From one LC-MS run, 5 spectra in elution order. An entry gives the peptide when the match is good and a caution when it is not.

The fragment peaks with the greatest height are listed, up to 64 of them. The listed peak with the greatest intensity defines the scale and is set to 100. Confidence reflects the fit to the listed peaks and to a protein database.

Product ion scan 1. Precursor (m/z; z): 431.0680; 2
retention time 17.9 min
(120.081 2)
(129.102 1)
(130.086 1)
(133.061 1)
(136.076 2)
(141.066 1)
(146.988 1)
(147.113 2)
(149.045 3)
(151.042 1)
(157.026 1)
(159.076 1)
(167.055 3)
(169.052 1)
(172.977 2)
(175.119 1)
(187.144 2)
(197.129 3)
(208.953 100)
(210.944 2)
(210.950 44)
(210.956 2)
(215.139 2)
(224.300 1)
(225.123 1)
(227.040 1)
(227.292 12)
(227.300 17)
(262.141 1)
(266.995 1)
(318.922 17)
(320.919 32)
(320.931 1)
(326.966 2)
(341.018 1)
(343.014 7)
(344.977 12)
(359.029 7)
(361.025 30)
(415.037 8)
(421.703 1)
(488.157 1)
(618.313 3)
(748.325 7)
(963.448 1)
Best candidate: no peptide assigned

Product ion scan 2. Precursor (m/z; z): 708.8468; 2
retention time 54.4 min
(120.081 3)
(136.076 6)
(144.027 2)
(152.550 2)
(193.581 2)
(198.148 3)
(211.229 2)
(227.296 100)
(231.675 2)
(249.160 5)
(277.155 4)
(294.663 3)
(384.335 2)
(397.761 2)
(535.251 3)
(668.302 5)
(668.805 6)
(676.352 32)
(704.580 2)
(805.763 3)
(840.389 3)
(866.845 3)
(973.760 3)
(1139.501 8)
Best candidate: no confident match

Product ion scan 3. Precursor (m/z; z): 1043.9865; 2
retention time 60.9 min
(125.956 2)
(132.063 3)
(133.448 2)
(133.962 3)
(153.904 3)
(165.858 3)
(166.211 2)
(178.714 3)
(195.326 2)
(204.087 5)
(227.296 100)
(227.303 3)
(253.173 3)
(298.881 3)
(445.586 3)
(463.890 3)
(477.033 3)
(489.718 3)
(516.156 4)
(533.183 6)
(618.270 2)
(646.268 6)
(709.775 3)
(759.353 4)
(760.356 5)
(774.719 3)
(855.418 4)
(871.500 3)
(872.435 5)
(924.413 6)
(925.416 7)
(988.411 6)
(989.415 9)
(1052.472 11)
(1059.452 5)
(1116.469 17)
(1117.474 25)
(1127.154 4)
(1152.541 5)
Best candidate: DSNTDILLVGAPM[+15.9949]YM[+15.9949]GTEK
Estimated probability: 90%
Not ruled out: nothing close
Precursor error: -0.7 ppm
Bond coverage: 7 of 18
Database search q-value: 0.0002
Residues whose order the peaks leave open: D1-D5, P12-K19
Peaks accounted for: 516.156 b5-NH3; 533.183 b5; 618.270 a6; 646.268 b6; 759.353 b7; 872.435 b8; 924.413 y8-CH4SO; 925.416 y8-CH4SO iso1; 988.411 y8; 1052.472 y10-CH4SO; 1059.452 y9; 1116.469 y10

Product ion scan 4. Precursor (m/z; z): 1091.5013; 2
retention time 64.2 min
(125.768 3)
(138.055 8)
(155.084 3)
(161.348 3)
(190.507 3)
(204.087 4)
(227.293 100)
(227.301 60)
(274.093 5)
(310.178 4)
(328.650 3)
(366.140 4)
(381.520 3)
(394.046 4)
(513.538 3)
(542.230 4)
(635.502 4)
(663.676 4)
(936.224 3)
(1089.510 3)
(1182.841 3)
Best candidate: no reliable match

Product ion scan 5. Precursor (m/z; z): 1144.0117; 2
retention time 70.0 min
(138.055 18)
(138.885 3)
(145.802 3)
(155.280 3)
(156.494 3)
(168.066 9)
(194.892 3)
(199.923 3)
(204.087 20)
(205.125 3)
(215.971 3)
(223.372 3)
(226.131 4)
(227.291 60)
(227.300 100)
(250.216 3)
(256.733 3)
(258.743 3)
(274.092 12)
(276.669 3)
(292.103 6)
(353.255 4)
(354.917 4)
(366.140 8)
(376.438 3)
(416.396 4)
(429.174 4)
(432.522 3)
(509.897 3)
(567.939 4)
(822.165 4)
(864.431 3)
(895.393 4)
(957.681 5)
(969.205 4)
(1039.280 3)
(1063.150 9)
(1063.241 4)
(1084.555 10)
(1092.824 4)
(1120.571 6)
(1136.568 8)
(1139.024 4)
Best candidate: no reliable match

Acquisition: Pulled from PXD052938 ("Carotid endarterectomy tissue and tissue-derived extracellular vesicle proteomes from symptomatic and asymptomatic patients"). Origin (species): Homo sapiens. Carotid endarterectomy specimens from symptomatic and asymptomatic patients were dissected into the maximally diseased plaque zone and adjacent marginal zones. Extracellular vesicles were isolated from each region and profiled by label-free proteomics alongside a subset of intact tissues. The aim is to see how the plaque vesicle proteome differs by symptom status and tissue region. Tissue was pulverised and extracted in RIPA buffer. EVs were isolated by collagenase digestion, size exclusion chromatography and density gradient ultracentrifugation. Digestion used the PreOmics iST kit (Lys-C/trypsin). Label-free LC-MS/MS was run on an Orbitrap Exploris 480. Digested with trypsin. These are HCD spectra acquired on Orbitrap Exploris 480.